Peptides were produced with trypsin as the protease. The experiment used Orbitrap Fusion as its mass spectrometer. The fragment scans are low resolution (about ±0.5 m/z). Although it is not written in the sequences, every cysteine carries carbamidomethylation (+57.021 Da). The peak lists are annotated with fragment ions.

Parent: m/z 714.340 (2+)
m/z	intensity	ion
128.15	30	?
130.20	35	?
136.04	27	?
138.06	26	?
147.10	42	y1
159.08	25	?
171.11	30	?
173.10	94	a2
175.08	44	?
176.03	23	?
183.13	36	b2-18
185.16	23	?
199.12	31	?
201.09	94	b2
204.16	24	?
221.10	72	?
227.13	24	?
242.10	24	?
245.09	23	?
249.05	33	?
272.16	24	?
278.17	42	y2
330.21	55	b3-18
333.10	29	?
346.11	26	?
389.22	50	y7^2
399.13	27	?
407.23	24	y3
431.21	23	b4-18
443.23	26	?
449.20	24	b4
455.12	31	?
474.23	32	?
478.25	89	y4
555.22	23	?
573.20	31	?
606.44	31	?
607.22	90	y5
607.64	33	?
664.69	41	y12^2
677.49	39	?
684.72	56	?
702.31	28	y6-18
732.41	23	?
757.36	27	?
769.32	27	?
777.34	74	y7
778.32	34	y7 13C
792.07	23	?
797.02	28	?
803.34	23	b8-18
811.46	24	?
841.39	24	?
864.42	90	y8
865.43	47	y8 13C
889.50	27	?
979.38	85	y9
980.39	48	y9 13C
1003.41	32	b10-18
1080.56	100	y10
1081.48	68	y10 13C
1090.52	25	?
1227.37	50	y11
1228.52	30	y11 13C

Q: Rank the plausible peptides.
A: VTFTDSGLEAEMK
Certainty: 99%
Alternatives: n/a

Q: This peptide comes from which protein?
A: Type II secretion system protein E (Tery_1748, Q114R6), residues 679 to 691.